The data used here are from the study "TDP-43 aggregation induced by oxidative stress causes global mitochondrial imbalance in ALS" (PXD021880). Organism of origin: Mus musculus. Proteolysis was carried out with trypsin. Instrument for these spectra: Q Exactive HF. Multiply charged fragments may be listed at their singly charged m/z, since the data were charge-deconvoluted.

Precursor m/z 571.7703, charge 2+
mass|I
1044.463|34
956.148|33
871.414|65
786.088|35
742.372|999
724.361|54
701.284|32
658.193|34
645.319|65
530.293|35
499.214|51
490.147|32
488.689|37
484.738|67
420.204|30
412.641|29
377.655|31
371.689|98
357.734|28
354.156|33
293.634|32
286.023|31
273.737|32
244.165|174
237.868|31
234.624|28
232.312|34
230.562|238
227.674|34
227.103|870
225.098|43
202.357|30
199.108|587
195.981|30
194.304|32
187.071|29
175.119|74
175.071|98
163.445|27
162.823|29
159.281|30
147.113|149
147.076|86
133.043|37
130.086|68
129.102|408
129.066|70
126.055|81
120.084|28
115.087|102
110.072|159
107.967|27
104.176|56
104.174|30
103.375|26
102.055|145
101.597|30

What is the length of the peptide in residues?
Length: 12 residues.

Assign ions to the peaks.
| m/z | ion |
|---|---|
| 102.055 | E immonium |
| 129.102 | y1-H2O |
| 130.086 | y1-NH3 |
| 147.076 | a2 |
| 147.113 | y1 |
| 175.071 | b2 |
| 244.165 | y2 |
| 371.689 | y8++ |
| 484.738 | y10++ |
| 499.214 | int. PDGGAT |
| 530.293 | y6 |
| 645.319 | y7 |
| 724.361 | y8-H2O |
| 742.372 | y8 |
| 871.414 | y9 |

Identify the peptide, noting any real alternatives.
SSPEPDGGATPK
Estimated confidence: 0.99
Not ruled out: none close